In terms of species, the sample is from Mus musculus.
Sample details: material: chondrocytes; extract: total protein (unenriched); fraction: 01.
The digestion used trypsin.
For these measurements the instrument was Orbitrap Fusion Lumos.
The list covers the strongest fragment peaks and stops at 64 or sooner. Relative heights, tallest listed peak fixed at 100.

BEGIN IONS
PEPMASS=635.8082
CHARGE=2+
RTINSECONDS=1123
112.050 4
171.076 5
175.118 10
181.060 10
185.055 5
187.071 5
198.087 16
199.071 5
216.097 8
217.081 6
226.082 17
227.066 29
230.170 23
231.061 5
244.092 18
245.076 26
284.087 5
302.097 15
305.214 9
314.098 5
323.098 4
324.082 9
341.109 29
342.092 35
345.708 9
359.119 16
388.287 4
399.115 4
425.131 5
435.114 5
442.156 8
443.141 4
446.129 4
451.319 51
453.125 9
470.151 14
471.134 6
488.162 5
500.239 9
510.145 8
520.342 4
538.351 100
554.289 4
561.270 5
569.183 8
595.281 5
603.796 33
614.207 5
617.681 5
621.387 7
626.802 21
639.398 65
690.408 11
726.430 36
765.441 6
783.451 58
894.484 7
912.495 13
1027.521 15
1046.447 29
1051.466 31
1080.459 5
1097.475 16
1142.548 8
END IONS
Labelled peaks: 451.319 y1 | 538.351 y2 | 639.398 y3 | 726.430 y4 | 783.451 y5 | 912.495 y6 | 1027.521 y7 | 1142.548 y8 | 244.092 b2 | 359.119 b3 | 488.162 b4 | 520.342 y2-H2O | 621.387 y3-H2O | 765.441 y5-H2O | 894.484 y6-H2O | 226.082 b2-H2O | 227.066 b2-NH3 | 341.109 b3-H2O | 342.092 b3-NH3 | 470.151 b4-H2O | 471.134 b4-NH3 | 614.207 b6-H2O | 216.097 a2 | 626.802 parent-H2O++ | 187.071 internal-EG | 217.081 internal-DE-CO | 231.061 internal-DD | 245.076 internal-DE | 284.087 internal-DEG-H2O | 302.097 internal-DEG | 305.214 tag ion
Putative peptide: QDDEGSTSK[TMTpro] [99%]
Mods: a TMTpro tag on K9; Calculated monoisotopic mass: 1269.6009 Da; Error: +0.7 ppm; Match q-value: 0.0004; Protein match: X-ray repair cross-complementing protein 6 (Xrcc6, P23475); Location: 543-551; Order not fixed by the main ion series: none